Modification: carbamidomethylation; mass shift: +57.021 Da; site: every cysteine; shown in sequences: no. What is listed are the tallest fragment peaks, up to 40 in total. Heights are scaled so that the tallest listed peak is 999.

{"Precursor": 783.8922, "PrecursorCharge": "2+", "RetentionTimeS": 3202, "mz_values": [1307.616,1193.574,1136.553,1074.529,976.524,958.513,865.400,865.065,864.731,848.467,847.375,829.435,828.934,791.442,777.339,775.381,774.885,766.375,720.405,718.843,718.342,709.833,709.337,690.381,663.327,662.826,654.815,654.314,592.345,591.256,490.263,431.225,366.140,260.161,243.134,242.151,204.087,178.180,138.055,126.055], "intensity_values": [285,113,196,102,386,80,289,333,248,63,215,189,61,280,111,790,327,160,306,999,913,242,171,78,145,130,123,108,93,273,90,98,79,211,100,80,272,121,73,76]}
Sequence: EIVHIQAGQCGNQI (toss-up) or EIVHLQAGQCGNQI (toss-up)
Mass alone cannot separate the I and L versions.
Neutral mass: 1565.770 Da
Fragment annotation for the leading candidate: 260.16 = y2, 431.23 = y4, 591.26 = y5, 847.38 = y8, 662.83 = y12²⁺, 243.13 = b2, 592.35 = b5, 720.41 = b6, 791.44 = b7, 848.47 = b8, 976.52 = b9, 1136.55 = b10, 1193.57 = b11, 1307.62 = b12, 654.31 = b12²⁺, 718.34 = b13²⁺, 242.15 = y2-H2O, 958.51 = b9-H2O, 709.34 = b13-H2O²⁺, 709.83 = b13-NH3²⁺, 774.89 = p-H2O²⁺, 775.38 = p-NH3²⁺, 654.82 = b12²⁺+i, 663.33 = y12²⁺+i, 718.84 = b13²⁺+i

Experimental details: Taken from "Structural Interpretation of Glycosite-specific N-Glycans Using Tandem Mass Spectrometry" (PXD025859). The peptides result from digestion with trypsin. Spectra from Orbitrap Fusion Lumos, fragmentation method HCD.